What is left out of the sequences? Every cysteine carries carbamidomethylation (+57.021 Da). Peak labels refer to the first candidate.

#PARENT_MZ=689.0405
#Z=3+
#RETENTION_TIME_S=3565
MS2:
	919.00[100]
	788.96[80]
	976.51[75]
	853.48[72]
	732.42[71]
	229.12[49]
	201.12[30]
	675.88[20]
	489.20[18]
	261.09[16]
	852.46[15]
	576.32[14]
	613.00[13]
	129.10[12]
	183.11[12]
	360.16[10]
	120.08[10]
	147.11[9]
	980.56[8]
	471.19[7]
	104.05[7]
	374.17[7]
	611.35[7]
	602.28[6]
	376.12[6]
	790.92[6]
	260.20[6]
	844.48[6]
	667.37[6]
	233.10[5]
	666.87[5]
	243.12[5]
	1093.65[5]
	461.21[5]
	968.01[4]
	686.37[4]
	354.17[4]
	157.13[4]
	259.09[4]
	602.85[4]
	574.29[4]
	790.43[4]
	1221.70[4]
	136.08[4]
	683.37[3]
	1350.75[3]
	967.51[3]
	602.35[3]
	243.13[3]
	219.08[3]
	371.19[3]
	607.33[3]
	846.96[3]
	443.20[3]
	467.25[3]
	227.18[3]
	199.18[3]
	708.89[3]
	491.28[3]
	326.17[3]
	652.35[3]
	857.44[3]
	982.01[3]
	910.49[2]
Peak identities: y1+ at 147.11; y2+ at 260.20; y5+ at 576.32; y7+ at 852.46; y8+ at 980.56; y9+ at 1093.65; y10+ at 1221.70; y10++ at 611.35; y11+ at 1350.75; y11++ at 675.88; y12++ at 732.42; y13++ at 788.96; y14++ at 853.48; y15++ at 919.00; y15+++ at 613.00; y16++ at 976.51; b2+ at 229.12; b3+ at 360.16; b4+ at 489.20; b5+ at 602.28; b10++ at 607.33; y1-H2O+ at 129.10; y10-NH3++ at 602.85; y11-H2O++ at 666.87; y14-H2O++ at 844.48; y15-NH3++ at 910.49; y16-H2O++ at 967.51; y16-NH3++ at 968.01; b4-H2O+ at 471.19; a2+ at 201.12; a4+ at 461.21; a5+ at 574.29; precursor-NH3+++ at 683.37; internal IL-CO at 199.18; internal IL at 227.18; internal ME-CO at 233.10; internal EI at 243.13; internal ME at 261.09; internal LEQ at 371.19; internal MEI at 374.17; internal DME at 376.12; immonium M at 104.05; immonium Y at 136.08; y11-H2O++ isotope at 667.37
Leading candidate: LDMEILEQLKYIGCVIK
Conf.: 99%
Modifications: only the fixed ones | Molecular formula: C93H157N21O27S2 | Mass error: -0.1 ppm | Order not shown by the fragments: Y11-I12, G13-V15

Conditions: Fragment ions were generated by HCD. The sample consists of synthetic peptides.